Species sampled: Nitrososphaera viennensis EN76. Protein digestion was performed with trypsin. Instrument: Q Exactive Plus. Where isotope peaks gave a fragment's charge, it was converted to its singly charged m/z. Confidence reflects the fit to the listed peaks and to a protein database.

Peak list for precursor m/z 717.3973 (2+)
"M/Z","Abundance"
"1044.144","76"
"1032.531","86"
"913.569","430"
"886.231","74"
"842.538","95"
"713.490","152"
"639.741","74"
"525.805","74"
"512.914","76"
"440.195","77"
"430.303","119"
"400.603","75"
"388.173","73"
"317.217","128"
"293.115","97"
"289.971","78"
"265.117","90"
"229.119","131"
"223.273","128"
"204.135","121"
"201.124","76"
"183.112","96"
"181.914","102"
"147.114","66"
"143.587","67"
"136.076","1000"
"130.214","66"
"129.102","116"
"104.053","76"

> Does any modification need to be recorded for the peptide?
No, none.

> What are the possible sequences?
  LDYEAELAVIIGK, 99%

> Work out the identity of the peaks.
136.076 (Imm-Y); 913.569 (y9); 713.490 (y7); 229.119 (b2); 317.217 (y3); 204.135 (y2); 430.303 (y4); 129.102 (y1-H2O); 293.115 (YE internal); 842.538 (y8); 265.117 (YE-CO internal); 201.124 (a2); 147.114 (y1)